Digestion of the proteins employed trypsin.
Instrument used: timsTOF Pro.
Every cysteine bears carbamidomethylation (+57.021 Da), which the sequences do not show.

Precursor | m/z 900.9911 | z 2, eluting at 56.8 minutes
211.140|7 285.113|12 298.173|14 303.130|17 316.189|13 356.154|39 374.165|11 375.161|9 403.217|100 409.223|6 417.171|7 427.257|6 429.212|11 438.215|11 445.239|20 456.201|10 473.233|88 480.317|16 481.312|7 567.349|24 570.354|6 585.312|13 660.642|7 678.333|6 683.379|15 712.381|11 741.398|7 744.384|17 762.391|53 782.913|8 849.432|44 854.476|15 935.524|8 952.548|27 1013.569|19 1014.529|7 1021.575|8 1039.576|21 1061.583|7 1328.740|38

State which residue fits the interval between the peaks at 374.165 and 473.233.
The gap amounts to 99.068; the matching residue is valine (V) at residue mass 99.068.

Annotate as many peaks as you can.
- 403.217: y4
- 473.233: b5
- 762.391: y7
- 849.432: y8
- 356.154: b4-H2O
- 1328.740: y13
- 952.548: b10
- 567.349: internal PLGLVS
- 1039.576: b11
- 445.239: a5
- 744.384: y7-H2O
- 303.130: b3
- 480.317: internal PLGLV
- 298.173: y3-H2O
- 316.189: y3
- 374.165: b4
- 456.201: b5-NH3
- 935.524: b10-NH3
- 1021.575: b11-H2O
- 1061.583: y10

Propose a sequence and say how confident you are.
- NSTAVPLGLVSPYVSPLS, 0.99

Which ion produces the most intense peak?
m/z: 403.217 | Ion: y4 | Description: the last 4 residues (SPLS), charge 1+